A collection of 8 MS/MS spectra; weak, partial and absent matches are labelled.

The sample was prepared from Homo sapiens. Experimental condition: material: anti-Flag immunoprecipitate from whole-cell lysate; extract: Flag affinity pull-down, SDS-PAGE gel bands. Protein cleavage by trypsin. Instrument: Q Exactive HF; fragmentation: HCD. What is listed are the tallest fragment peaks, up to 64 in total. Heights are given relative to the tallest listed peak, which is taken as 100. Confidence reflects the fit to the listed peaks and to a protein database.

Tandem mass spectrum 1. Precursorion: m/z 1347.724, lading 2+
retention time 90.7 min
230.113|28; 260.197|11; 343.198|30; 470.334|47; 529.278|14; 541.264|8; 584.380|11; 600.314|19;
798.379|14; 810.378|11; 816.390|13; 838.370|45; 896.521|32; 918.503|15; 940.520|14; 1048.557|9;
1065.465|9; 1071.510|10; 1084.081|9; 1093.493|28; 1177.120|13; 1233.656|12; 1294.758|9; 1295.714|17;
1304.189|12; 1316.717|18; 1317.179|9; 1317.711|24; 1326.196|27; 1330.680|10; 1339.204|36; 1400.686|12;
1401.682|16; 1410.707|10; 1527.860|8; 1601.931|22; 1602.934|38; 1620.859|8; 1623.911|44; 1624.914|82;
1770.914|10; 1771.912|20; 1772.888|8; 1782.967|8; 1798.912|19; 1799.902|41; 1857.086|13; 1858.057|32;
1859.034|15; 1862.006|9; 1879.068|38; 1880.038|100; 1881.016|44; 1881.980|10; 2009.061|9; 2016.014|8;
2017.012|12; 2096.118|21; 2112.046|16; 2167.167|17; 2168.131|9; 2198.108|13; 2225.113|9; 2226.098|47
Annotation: {"y4": 470.334, "b7": 838.370, "b17 isotope": 1799.902, "y15 isotope": 1602.934, "p-NH3++": 1339.204, "y8": 896.521, "b3": 343.198, "b2": 230.113, "b10": 1093.493, "y15": 1601.931, "a17 isotope": 1771.912, "b17": 1798.912, "b5": 600.314, "b13 isotope": 1401.682, "b4": 529.278, "b13": 1400.686, "y2": 260.197, "y5": 584.380, "a7": 810.378, "a17": 1770.914}
Potential peptides:
1) TQLWASEPGTPPLPTSLPSQNPILK plus a sodium ion in place of a proton (+21.982 Da), site not determined (toss-up)

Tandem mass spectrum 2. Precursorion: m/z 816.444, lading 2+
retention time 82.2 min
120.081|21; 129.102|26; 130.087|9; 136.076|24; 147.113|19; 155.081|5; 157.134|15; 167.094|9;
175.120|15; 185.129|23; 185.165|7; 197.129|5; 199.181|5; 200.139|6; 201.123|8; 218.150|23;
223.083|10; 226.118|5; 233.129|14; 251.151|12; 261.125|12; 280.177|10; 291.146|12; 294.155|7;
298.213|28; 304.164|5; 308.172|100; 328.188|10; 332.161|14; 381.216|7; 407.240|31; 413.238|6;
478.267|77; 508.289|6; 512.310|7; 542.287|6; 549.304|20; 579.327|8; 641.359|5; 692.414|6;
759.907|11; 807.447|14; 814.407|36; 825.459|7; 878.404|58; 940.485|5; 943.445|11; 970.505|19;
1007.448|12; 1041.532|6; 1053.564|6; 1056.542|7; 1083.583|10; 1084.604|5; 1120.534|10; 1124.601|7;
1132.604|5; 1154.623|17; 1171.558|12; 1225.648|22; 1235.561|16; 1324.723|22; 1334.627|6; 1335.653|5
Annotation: {"b2": 308.172, "y4": 478.267, "b3": 407.240, "y1-H2O": 129.102, "imm(Y)": 136.076, "int AL": 185.129, "y2": 218.150, "y12": 1324.723, "y11": 1225.648, "y5": 549.304, "b8": 970.505, "y1": 147.113, "b10": 1154.623, "int AL-CO": 157.134, "int APY": 332.161, "int PY-CO": 233.129, "int PY": 261.125, "b9": 1083.583, "a2": 280.177, "y1-NH3": 130.087, "b5": 579.327, "y2-NH3": 201.123, "y7": 825.459, "y10": 1124.601, "y3": 381.216, "b6": 692.414, "b4": 508.289, "y2-H2O": 200.139, "y9": 1053.564, "y8": 940.485}
Potential peptides:
1) (+57.02)-LHVTALDYLAPYAK (likely)

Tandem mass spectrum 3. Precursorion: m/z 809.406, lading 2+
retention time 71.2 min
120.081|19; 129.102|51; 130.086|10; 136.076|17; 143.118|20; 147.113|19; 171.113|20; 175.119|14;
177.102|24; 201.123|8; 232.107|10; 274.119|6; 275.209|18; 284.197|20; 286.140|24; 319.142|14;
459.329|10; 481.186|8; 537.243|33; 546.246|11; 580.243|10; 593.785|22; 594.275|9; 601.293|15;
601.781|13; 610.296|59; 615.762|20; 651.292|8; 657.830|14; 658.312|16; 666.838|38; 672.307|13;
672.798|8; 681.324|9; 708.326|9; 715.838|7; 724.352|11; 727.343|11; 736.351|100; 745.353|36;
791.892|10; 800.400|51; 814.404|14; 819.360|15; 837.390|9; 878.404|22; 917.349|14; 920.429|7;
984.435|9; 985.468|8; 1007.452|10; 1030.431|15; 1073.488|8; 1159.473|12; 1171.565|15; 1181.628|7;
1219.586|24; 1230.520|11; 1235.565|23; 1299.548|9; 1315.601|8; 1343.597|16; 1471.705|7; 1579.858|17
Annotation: {"b13++": 736.351, "y10++": 610.296, "y1-H2O": 129.102, "p-H2O++": 800.400, "y11++": 666.838, "y10": 1219.586, "b3": 286.140, "b11++": 615.762, "a2": 143.118, "b2": 171.113, "y1": 147.113, "y2": 275.209, "b12": 1343.597, "b9": 1030.431, "y10-H2O++": 601.293, "y11-H2O++": 657.830, "b8": 917.349, "y10-NH3++": 601.781, "b12++": 672.307, "b10": 1159.473, "y12++": 724.352, "b13-H2O++": 727.343, "b11": 1230.520, "y1-NH3": 130.086, "b10++": 580.243, "y4": 459.329, "a12": 1315.601, "y8": 985.468, "b13": 1471.705, "y12-NH3++": 715.838}
Potential peptides:
1) AVDIPHMDIEALKK plus a calcium ion in place of two protons (+37.947 Da), site not determined (very likely)
From protein: Large ribosomal subunit protein uL1 (RPL10A, P62906)
Residues: 79-92

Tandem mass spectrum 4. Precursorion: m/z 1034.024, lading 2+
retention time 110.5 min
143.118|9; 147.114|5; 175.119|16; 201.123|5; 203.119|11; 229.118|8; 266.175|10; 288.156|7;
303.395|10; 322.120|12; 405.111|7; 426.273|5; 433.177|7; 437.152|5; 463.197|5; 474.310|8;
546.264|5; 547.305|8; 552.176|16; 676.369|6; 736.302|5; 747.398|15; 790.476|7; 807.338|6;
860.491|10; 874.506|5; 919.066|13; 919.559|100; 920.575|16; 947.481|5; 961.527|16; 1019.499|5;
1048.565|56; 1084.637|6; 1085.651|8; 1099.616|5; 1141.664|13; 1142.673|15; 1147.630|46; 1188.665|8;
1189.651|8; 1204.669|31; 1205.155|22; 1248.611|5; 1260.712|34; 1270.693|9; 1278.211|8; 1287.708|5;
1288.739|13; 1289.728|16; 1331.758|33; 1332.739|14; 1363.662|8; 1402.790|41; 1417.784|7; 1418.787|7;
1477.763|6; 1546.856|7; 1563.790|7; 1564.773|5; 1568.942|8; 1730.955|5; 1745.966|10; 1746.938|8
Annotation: {"y10": 1048.565, "y11": 1147.630, "y14": 1402.790, "y12": 1260.712, "y13": 1331.758, "b4": 552.176, "y9": 961.527, "y1": 175.119, "y7": 747.398, "b2": 322.120, "y8": 860.491, "y4": 474.310, "int VST": 288.156, "b7": 807.338, "y6": 676.369, "b3": 437.152, "b6": 736.302, "b9": 1019.499}
Potential peptides:
1) (+43.01)-FMDDIAALVSTIASDIVSR (very likely)
From protein: Dedicator of cytokinesis protein 7 (DOCK7, Q96N67)
Residues: 1041-1059

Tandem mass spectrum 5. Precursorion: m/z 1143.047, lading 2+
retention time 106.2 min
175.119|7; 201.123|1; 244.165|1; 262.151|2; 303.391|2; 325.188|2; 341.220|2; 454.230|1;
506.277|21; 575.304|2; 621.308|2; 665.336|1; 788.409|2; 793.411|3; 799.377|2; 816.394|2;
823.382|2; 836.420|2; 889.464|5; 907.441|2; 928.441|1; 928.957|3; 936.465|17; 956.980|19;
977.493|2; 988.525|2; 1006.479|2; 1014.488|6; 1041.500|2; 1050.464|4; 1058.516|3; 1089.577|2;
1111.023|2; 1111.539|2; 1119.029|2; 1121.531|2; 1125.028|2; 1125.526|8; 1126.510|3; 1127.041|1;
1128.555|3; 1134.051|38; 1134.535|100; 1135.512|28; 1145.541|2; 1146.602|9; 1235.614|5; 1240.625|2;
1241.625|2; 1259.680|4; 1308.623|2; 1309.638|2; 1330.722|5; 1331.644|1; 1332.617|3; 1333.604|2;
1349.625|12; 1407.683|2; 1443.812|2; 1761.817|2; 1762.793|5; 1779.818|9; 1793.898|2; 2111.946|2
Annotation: nothing assigned
Potential peptides: not identified

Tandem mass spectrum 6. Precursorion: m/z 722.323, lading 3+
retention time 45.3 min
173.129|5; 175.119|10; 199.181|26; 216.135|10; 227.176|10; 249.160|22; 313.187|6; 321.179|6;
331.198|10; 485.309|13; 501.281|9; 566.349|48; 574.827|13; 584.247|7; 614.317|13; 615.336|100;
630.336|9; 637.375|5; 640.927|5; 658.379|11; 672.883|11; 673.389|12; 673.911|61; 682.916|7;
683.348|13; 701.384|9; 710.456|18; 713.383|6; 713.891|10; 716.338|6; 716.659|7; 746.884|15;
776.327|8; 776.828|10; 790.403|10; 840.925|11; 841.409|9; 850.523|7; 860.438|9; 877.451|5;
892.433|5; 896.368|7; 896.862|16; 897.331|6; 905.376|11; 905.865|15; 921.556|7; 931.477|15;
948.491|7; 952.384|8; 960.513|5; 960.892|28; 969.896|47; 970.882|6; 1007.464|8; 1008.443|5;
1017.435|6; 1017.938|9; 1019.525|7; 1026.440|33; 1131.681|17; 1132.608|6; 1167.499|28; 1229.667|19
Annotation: {"y17++": 969.896, "y18++": 1026.440, "y17-H2O++": 960.892, "a2": 199.181, "y16-NH3++": 896.862, "y6": 614.317, "y16++": 905.376, "b2": 227.176, "y3": 331.198, "y2-H2O": 216.135, "y14++": 776.828, "y18-NH3++": 1017.938, "b13++": 776.327, "y16-H2O++": 896.368, "y18-H2O++": 1017.435, "y3-H2O": 313.187}
Potential peptides:
1) ILEQEEEEEQAGKPGEPSK with a calcium ion in place of two protons (+37.947 Da); the site is not settled (toss-up)

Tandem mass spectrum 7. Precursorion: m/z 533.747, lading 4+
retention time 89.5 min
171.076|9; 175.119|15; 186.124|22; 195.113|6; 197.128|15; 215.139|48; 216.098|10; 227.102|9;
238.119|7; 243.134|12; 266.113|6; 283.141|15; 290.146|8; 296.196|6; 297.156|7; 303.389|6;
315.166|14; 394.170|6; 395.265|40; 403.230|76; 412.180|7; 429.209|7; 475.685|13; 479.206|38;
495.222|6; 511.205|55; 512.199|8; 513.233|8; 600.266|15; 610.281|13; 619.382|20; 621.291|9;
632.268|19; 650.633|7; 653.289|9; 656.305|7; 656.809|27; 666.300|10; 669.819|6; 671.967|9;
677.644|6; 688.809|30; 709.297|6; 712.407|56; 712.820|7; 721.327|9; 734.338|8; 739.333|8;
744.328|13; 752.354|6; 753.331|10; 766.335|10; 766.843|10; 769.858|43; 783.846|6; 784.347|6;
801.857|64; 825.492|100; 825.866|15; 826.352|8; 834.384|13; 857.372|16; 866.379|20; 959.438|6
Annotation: nothing assigned
Potential peptides: unknown

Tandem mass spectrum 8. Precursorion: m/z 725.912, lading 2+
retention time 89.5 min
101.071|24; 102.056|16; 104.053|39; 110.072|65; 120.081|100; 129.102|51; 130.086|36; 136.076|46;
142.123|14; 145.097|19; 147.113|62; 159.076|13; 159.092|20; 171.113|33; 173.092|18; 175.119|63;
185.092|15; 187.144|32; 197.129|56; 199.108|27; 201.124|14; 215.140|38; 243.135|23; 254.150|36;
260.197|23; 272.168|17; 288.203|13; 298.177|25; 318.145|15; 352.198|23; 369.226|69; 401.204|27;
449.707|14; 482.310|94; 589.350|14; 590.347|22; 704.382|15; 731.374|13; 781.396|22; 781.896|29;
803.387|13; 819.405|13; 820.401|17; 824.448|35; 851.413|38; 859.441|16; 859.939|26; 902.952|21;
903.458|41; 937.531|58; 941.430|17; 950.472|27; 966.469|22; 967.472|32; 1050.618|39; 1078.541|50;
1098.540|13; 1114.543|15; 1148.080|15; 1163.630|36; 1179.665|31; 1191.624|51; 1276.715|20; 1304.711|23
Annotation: {"y1": 147.113, "y8": 937.531, "b11": 1191.624, "y1-H2O": 129.102, "b10": 1078.541, "y9": 1050.618, "b8": 851.413, "a11": 1163.630, "b3-H2O": 254.150, "y1-NH3": 130.086, "y7": 824.448, "y10": 1179.665, "b4": 401.204, "b9": 950.472, "imm(Q)": 101.071, "y2": 260.197, "b12": 1304.711, "a12": 1276.715, "imm(E)": 102.056, "b2": 159.076}
Potential peptides:
1) GTIEILSDVQLIK plus a sodium ion in place of a proton (+21.982 Da), site not determined (very likely)